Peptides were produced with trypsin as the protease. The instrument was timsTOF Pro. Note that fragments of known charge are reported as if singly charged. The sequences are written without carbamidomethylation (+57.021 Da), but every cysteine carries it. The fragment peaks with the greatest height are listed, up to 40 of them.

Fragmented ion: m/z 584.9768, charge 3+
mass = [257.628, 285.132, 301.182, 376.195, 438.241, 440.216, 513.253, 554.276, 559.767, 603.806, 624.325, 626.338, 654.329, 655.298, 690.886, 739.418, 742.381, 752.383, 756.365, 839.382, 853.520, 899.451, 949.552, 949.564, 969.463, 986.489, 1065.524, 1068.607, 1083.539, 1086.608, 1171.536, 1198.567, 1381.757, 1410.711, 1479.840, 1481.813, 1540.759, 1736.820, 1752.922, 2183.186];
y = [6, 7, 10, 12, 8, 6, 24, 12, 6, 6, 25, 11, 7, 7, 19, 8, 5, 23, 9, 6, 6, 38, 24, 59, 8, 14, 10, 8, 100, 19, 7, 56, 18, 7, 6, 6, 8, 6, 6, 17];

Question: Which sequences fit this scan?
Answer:
  GDTVFFHPLLIHGSGR, probability 0.99

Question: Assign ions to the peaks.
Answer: 376.20 [y4] | 513.25 [y5] | 626.34 [y6] | 739.42 [y7] | 949.56 [y9] | 1086.61 [y10] | 690.89 [y12^2+] | 1479.84 [y13] | 1068.61 [y10-18] | 752.38 [b14-18^2+] | 1752.92 [precursor]